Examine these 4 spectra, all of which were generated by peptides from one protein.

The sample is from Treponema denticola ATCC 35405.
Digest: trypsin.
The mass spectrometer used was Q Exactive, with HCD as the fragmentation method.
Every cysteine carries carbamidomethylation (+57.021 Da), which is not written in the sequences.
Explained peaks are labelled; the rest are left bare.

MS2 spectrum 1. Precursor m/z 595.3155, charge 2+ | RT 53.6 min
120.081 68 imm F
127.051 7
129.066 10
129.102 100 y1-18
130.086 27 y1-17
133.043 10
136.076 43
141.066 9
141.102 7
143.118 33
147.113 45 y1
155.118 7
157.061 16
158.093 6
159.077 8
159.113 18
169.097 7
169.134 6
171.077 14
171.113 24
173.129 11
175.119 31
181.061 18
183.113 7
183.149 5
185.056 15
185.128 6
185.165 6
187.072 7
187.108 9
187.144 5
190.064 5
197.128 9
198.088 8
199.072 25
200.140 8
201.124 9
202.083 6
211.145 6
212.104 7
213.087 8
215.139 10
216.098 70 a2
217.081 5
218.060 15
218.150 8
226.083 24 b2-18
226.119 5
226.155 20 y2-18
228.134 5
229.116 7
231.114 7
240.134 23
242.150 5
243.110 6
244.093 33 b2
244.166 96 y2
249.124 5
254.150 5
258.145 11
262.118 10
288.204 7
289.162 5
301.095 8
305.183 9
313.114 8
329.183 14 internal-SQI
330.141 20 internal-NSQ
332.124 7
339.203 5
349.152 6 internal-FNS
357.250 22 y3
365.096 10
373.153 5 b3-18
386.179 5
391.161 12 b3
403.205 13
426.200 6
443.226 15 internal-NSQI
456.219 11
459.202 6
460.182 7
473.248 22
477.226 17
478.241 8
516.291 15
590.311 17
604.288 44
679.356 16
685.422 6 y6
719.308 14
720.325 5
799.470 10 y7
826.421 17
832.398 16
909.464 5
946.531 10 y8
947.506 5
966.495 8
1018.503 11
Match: NEFNSQILPK
Match confidence: 99%
Next best: nothing close

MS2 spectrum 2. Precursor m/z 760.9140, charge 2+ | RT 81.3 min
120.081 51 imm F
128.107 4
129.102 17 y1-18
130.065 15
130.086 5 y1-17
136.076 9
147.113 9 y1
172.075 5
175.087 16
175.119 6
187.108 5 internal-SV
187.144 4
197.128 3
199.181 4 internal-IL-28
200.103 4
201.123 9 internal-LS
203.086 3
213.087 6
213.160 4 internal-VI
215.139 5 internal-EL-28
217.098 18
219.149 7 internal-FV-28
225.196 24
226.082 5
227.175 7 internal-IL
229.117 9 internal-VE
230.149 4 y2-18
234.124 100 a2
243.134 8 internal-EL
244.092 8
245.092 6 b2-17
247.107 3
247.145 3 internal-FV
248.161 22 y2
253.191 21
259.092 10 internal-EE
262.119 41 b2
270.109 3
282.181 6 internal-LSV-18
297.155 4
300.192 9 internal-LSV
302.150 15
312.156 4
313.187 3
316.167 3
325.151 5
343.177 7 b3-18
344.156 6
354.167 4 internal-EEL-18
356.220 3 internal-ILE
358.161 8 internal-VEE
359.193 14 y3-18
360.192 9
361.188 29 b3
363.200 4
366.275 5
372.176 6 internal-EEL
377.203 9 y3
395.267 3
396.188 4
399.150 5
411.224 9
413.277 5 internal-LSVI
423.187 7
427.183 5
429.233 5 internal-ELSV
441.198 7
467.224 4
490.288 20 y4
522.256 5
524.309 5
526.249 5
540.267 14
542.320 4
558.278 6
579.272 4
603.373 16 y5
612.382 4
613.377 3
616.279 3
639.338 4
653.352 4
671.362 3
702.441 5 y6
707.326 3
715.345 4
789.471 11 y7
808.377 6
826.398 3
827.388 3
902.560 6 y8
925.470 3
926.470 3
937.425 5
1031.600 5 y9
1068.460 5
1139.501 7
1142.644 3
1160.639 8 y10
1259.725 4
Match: NFVEELSVILETK
Match confidence: 99%
Next best: nothing close

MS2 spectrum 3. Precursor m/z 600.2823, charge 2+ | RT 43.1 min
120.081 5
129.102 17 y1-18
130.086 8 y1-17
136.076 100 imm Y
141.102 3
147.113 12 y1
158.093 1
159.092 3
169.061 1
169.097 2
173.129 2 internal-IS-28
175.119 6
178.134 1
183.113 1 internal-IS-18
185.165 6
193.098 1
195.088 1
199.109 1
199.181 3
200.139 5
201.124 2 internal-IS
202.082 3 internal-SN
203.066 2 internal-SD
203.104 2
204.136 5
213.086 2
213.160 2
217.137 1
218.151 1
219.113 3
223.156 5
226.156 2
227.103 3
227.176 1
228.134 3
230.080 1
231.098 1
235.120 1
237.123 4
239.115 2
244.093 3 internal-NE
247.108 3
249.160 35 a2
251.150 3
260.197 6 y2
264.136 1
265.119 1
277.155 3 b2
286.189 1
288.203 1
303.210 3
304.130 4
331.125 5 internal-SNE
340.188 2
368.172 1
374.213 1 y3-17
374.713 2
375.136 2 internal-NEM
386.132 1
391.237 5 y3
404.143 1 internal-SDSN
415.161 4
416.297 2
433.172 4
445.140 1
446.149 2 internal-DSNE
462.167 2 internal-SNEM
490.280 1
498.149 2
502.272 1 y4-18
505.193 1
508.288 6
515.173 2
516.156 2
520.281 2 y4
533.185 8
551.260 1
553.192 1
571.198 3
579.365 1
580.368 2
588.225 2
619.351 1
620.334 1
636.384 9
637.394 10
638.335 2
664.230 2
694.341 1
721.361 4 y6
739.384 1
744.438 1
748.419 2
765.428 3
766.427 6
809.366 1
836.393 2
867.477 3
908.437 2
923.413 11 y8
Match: YISDSNEMLK
Match confidence: 99%
Next best: nothing close

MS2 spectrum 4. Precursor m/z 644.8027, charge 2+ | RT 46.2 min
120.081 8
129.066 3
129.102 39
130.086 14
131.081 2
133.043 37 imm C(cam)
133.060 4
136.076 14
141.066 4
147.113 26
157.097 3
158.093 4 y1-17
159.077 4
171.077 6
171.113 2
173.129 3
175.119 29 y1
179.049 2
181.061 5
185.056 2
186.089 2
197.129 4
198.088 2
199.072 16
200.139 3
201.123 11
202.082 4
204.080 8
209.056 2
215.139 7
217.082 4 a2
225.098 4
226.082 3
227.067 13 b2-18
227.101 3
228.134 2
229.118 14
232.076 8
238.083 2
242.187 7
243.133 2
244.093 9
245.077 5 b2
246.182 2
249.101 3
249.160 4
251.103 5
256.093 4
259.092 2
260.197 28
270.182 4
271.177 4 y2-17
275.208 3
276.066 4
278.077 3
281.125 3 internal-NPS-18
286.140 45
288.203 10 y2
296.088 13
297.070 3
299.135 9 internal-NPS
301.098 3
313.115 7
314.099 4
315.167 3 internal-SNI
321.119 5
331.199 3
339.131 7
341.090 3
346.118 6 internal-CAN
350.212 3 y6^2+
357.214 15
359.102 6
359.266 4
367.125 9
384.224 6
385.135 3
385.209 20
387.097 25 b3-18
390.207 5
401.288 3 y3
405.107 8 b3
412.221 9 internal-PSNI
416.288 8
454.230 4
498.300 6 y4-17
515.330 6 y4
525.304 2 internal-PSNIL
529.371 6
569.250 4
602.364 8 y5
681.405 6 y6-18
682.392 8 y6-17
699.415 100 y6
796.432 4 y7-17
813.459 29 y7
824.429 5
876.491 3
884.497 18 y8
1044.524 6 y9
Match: EDCANPSNILR
Match confidence: 99%
Next best: nothing close

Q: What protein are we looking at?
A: Uncharacterized protein (TDE_2048, Q73L18).

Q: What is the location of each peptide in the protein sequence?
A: NFVEELSVILETK (6-18), NEFNSQILPK (20-29), EDCANPSNILR (207-217), YISDSNEMLK (398-407).

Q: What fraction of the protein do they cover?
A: 44 of 467 residues (9%).